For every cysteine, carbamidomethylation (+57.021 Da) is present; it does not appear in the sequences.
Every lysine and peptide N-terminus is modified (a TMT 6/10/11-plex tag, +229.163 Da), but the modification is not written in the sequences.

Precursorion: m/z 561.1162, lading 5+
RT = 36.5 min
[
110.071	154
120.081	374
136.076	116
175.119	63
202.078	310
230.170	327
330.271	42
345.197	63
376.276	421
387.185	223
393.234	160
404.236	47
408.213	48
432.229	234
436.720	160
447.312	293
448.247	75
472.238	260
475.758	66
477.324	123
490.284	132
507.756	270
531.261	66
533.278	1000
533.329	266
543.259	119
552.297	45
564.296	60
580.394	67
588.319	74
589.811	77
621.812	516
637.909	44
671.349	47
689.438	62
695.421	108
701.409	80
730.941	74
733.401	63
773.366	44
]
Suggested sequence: AM(ox)GMHVAAIDVADDKLELAK
Conf.: moderate
Could also be: AMGM(ox)HVAAIDVADDKLELAK - very low
The site of the modification is ambiguous.
Observed mass: 2800.545 Da
Fragment ions (first sequence): y1 376.276 | y2 447.312 | y4 689.438 | y6^2+ 580.394 | y7^2+ 637.909 | y8^2+ 695.421 | y9^2+ 730.941 | b2 448.247 | b5 773.366 | b5^2+ 387.185 | b6^2+ 436.720 | b7^2+ 472.238 | b8^2+ 507.756 | b9^2+ 564.296 | b10^2+ 621.812 | b11^2+ 671.349 | int(DDK) 588.319 | immonium H 110.071 | tag ion 230.170

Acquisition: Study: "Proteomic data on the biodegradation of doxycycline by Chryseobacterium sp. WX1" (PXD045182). Sample species: Chryseobacterium sp. P567. The sample: strain: WX1; material: cells; time: 24 h; medium: doxycycline degradation medium. The digestion used trypsin. MS2 spectra: HCD, acquired on Orbitrap Exploris 480.